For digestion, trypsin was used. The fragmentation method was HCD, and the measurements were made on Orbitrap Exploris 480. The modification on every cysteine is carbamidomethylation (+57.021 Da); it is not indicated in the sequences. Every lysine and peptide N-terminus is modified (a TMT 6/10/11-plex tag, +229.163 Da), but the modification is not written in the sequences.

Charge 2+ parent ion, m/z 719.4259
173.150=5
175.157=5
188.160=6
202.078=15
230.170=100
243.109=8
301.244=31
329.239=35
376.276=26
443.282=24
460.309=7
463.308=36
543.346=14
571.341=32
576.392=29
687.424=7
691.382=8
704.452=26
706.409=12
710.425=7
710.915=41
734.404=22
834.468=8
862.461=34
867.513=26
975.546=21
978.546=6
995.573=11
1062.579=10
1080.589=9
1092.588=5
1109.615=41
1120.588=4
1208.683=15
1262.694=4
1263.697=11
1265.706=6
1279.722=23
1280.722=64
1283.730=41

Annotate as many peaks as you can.
376.276  y1 +K
463.308  y2 +S
576.392  y3 +L
704.452  y4 +Q
867.513  y5 +Y
995.573  y6 +Q
1109.615  y7 +N
329.239  b1 +V
443.282  b2 +N
571.341  b3 +Q
734.404  b4 +Y
862.461  b5 +Q
975.546  b6 +L
1062.579  b7 +S
687.424  y4-NH3
978.546  y6-NH3
1092.588  y7-NH3
301.244  a1
543.346  a3
706.409  a4
834.468  a5
710.425  p-H2O^2
710.915  p-NH3^2
243.109  int. NQ
230.170  cleaved tag

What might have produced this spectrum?
* VNQYQLSK (confidence 0.99)

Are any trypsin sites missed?
No missed cleavages.

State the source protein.
Ancillary SecYEG translocon subunit/Cell division coordinator CpoB TPR domain-containing protein (EG352_05770, A0AAD0YVA3, Chryseobacterium indologenes), residues 131 to 138; number of other genes with the same peptide: 5.